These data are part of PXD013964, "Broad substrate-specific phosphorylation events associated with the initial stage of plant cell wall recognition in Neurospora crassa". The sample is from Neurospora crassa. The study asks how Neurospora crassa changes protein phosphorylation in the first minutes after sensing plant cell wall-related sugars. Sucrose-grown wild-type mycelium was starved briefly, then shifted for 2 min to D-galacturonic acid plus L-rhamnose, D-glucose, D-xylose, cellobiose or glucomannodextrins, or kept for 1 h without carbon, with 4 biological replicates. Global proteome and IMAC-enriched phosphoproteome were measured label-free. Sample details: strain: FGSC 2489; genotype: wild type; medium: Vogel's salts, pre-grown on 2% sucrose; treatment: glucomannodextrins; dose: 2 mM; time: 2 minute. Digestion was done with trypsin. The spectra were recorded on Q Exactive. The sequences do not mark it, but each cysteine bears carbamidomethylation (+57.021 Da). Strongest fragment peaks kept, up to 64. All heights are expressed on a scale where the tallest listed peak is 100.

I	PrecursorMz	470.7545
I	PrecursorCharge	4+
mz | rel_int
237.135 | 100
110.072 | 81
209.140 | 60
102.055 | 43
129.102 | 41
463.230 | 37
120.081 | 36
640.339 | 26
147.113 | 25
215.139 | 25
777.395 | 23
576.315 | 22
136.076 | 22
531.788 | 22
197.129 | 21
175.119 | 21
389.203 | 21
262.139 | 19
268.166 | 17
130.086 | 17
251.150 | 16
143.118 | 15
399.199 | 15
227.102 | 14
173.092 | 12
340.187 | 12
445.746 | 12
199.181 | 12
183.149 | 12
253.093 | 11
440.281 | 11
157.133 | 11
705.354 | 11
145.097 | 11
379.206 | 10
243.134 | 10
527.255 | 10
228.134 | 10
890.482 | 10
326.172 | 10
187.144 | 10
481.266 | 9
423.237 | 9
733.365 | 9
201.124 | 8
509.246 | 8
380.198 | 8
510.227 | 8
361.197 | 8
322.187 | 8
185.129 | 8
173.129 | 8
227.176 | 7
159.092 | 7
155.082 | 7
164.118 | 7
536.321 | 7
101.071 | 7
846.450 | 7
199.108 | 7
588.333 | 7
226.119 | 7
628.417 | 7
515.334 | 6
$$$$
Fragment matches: Q immonium = 101.071; E immonium = 102.055; H immonium = 110.072; y1-H2O = 129.102; y1-NH3 = 130.086; TA-CO internal = 145.097; y1 = 147.113; TA-H2O internal = 155.082; AL-CO internal = 157.133; TA internal = 173.092; AL internal = 185.129; LT-CO internal = 187.144; VP internal = 197.129; PE-CO internal = 199.108; a2 = 209.140; LT internal = 215.139; PE internal = 227.102; b2 = 237.135; EL internal = 243.134; LH internal = 251.150; HD internal = 253.093; y2 = 262.139; ALH internal = 322.187; VPE internal = 326.172; PEL internal = 340.187; HLQ internal = 379.206; y6-H2O^2+ = 380.198; y6^2+ = 389.203; y3 = 399.199; TALH internal = 423.237; y7^2+ = 445.746; b4 = 463.230; y8^2+ = 481.266; y4-H2O = 509.246; y4-NH3 = 510.227; y4 = 527.255; y9^2+ = 531.788; b5 = 576.315; y10^2+ = 588.333; y5 = 640.339; b6 = 705.354; y6 = 777.395; y7 = 890.482
Leading candidate: HVPELELTALHLQHDK (very strong, 99%)
Elemental formula: C84H134N24O25 | Matched intensity: 78% | Backbone bonds with an ion: 13 of 15 | From protein: Presequence protease, mitochondrial (cym-1, Q7S7C0) | Protein's organism: Neurospora crassa | Measured neutral mass: 1878.989 Da | Residues whose order the peaks leave open: H1-V2, P3-E4